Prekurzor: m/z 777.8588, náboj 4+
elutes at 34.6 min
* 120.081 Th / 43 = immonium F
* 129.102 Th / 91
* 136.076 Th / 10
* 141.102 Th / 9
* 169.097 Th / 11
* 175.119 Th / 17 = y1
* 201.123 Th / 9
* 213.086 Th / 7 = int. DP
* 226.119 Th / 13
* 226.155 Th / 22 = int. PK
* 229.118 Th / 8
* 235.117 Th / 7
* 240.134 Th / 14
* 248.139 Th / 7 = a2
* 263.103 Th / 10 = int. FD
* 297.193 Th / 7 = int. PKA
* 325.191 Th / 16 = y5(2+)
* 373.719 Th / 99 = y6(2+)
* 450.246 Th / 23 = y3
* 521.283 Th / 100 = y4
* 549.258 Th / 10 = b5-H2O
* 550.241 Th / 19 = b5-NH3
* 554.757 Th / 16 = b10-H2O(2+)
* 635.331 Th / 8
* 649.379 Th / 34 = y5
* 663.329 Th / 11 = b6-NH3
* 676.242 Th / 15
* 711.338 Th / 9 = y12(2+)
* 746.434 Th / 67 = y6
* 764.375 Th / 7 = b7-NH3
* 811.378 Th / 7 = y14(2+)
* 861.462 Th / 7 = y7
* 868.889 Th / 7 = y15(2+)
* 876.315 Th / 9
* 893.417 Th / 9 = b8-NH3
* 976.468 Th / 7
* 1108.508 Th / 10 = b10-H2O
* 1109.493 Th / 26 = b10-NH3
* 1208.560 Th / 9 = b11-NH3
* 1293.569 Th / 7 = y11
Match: QFGPHLTETDVFDAEKDDSDDPKAFQR
Certainty: 90%
Mods: none | Calculated mass: 3107.4108 Da | Mass error: -1.5 ppm | Intensity explained: 74% | Precursor neutral mass: 3107.406 Da | Stretches of unproven order: Q1-F12, A14-E15, D17-D20, F25-Q26

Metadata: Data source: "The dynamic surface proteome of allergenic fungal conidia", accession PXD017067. The study profiles surface-exposed and secreted proteins of allergenic fungal conidia by trypsin shaving, comparing the Aspergillus fumigatus surface proteome across growth temperatures and germination stages, and extends the comparison to Alternaria alternata, Penicillium rubens and Cladosporium herbarum. Sample details: organism: Alternaria alternata; material: resting conidia. The proteins had been digested by trypsin. Instrument used: Q Exactive.